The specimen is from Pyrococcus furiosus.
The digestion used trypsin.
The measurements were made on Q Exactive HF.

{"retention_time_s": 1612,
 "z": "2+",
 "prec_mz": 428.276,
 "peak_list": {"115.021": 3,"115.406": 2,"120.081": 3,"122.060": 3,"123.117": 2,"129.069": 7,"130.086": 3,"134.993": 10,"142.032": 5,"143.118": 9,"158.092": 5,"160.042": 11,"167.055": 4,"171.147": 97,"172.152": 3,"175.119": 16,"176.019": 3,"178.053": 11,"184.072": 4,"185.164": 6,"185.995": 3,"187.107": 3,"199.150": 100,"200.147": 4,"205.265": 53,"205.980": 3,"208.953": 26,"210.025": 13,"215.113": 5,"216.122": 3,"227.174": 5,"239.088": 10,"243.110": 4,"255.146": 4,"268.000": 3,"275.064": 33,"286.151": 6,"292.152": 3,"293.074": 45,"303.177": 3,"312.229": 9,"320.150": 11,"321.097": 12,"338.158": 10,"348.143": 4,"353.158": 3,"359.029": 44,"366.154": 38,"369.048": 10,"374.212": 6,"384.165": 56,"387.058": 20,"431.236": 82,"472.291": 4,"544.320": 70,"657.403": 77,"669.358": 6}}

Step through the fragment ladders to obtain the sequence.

The 2+ precursor ion, m/z 428.276, has neutral mass 854.537 Da.

We read the y series from the C-terminus, starting from water plus a proton (19.018):
y1 175.119: +156.101 = R
y(n) 303.177: +128.058 = perhaps Q, or A + G (order unknown)
y(n) 374.212: +71.035 = A
y(n) 431.236: +57.024 = G
y(n) 544.320: +113.084 = L/I
y(n) 657.403: +113.083 = L/I
Between the last y ion and the whole peptide (MH+): 198.14 = tentatively V + V

Reading, N- to C-terminus: {198.14}LLGA{128.058}R (unresolved stretches are given as masses). Each L may be isoleucine.

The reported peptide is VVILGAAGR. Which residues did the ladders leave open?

198.14 = VV (calculated 198.137)
128.058 = AG (calculated 128.059)
Calculated mass 854.534 Da; observed 854.537 Da.

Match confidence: very high
What each peak is: y1 = 175.119, y3 = 303.177, y4 = 374.212, y5 = 431.236, y5^2+ = 216.122, y6 = 544.320, y7 = 657.403, b3 = 312.229, y1-NH3 = 158.092, y2-NH3 = 215.113, y3-NH3 = 286.151, a2 = 171.147